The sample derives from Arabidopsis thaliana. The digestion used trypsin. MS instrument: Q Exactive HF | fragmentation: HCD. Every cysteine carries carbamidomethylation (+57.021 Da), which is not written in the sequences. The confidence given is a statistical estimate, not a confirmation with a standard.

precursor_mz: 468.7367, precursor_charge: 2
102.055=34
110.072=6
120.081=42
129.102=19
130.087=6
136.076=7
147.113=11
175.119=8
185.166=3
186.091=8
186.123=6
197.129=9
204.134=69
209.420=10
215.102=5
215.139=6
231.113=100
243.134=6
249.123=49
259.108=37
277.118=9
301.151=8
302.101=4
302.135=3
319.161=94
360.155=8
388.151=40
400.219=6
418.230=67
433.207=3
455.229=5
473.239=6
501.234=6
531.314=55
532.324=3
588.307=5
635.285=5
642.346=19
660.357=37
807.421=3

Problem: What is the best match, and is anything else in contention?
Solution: {"EFELVDGK": "99%"}

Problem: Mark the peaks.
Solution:
a1	102.055
imm(F)	120.081
y1-H2O	129.102
y1-NH3	130.087
y1	147.113
y2-H2O	186.123
y2	204.134
int. VD	215.102
int. EL-CO	215.139
int. EL	243.134
a2	249.123
b2-H2O	259.108
b2	277.118
y3-H2O	301.151
y3-NH3	302.135
y3	319.161
b3-H2O	388.151
y4-H2O	400.219
y4	418.230
b4-H2O	501.234
y5	531.314
y6-H2O	642.346
y6	660.357
y7	807.421

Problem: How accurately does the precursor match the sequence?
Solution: Calculated m/z: 468.7373; error: -1.2 ppm.

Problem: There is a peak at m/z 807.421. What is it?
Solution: At m/z 807.421 the ion is y7, which denotes the last 7 residues (FELVDGK), charge 1+.